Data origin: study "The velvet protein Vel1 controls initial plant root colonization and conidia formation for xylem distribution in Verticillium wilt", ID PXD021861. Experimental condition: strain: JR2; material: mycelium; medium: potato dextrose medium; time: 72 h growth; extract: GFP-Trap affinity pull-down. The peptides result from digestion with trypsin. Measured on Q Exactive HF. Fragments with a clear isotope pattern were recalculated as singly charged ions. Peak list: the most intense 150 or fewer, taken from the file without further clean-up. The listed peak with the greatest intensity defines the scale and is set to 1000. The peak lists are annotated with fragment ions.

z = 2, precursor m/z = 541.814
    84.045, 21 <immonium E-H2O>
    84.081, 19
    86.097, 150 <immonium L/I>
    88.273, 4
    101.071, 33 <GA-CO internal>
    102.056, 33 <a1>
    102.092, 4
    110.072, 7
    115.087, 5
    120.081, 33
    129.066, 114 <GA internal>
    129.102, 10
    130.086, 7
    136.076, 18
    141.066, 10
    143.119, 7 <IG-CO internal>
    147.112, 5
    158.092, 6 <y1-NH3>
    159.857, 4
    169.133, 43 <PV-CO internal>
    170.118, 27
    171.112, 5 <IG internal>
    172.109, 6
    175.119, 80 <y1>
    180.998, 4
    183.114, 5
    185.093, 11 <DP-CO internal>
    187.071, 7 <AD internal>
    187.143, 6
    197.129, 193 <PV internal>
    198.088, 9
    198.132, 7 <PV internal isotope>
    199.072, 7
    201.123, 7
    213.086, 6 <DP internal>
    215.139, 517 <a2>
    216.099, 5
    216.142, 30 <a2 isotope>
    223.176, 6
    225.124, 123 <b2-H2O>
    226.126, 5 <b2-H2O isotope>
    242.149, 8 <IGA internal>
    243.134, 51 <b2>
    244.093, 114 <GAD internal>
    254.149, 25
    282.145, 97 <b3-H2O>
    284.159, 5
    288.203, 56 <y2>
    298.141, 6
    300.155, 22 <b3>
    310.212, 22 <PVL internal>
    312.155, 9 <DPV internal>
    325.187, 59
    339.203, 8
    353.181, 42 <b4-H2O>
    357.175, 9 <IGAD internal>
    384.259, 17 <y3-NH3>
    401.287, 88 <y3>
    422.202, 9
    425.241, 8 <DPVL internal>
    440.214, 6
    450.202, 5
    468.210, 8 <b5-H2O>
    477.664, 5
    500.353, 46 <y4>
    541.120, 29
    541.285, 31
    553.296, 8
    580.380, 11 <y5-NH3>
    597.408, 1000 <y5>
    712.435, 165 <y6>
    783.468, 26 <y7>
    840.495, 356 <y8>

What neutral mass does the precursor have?
Result 1081.613 Da; calc: (m/z − 1.00728) × 2.

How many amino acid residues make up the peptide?
Length: 10 residues.

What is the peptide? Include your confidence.
EIGADPVLLR
Posterior probability: 99%

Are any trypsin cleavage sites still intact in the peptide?
None were missed.